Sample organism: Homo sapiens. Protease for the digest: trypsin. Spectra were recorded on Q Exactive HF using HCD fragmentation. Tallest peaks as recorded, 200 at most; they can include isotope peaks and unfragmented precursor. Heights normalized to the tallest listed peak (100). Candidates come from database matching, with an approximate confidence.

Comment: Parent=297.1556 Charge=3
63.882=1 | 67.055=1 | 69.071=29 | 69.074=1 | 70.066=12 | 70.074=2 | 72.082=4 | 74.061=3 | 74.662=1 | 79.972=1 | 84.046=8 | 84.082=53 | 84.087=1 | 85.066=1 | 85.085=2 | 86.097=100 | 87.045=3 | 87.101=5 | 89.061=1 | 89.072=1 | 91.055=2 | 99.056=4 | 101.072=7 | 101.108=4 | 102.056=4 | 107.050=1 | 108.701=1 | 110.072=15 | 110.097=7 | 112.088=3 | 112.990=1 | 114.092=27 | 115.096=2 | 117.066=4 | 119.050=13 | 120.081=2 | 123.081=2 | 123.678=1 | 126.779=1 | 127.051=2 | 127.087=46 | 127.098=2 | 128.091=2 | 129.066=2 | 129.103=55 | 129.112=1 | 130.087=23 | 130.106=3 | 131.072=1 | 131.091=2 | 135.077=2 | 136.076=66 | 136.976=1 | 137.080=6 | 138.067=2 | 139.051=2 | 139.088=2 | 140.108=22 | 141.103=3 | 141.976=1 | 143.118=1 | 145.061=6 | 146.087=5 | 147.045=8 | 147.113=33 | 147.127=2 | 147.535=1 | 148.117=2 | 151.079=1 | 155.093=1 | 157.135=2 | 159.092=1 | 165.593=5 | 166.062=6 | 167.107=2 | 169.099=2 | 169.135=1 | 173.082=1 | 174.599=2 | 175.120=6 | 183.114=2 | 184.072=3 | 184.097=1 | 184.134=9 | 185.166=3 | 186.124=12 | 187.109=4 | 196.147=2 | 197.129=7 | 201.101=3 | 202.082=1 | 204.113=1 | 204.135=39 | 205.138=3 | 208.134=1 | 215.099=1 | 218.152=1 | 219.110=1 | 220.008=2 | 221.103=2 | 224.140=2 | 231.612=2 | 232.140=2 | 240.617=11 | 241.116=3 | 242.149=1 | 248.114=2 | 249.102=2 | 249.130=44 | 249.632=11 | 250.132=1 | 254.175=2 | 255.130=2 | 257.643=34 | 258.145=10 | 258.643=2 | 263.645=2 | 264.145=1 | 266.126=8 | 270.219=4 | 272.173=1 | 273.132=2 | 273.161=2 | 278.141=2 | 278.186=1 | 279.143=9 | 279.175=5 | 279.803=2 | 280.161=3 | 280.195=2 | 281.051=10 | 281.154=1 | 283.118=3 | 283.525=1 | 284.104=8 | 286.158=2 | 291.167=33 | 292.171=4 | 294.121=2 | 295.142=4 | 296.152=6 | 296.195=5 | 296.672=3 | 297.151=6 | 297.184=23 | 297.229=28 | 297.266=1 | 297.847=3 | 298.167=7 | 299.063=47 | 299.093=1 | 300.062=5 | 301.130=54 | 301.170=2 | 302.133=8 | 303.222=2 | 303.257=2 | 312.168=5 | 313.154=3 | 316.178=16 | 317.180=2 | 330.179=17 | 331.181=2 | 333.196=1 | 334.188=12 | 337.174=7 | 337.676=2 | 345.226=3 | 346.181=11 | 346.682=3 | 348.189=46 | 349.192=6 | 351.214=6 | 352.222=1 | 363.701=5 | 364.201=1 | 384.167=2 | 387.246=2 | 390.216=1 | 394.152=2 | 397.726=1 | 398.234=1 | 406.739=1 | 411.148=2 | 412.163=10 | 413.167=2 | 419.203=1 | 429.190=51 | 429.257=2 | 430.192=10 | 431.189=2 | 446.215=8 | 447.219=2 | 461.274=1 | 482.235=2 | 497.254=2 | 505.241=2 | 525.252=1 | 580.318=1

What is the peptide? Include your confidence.
1. YHQIGSGK (prob. 99%)

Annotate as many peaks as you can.
74.061 y1^2
84.046 imm(Q-17)
84.082 imm(K-17)
85.085 imm(K-17) M+1
86.097 imm(L/I)
87.101 imm(L/I) M+1
101.072 imm(Q)
101.108 imm(K)
110.072 imm(H)
117.066 internal GS-28
127.051 internal GS-18
129.103 y1-18
130.087 y1-17
130.106 y1-18 M+1
131.091 y1-17 M+1
136.076 imm(Y)
137.080 imm(Y) M+1
145.061 internal GS
146.087 y3^2
147.113 y1
148.117 y1 M+1
165.593 y4-18^2
174.599 y4^2
184.072 internal GSG-18
186.124 y2-18
187.109 y2-17
202.082 internal GSG
204.135 y2
205.138 y2 M+1
215.099 b3^2
242.149 internal QI
258.145 internal IGS
266.126 internal HQ
283.118 b2-18
291.167 y3
292.171 y3 M+1
301.130 b2
302.133 b2 M+1
330.179 y4-18
331.181 y4-18 M+1
348.189 y4
349.192 y4 M+1
363.701 y7^2
364.201 y7^2 M+1
412.163 b3-17
413.167 b3-17 M+1
429.190 b3
430.192 b3 M+1
461.274 y5
525.252 b4-17

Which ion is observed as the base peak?
m/z 86.097, ion imm(L/I), the immonium ion of leucine or isoleucine.

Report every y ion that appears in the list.
y1, y2, y3, y4, y5 and y7.

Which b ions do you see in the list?
b2 and b3.

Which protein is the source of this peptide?
Heterogeneous nuclear ribonucleoprotein D-like (HNRNPDL, O14979), residues 295 to 302.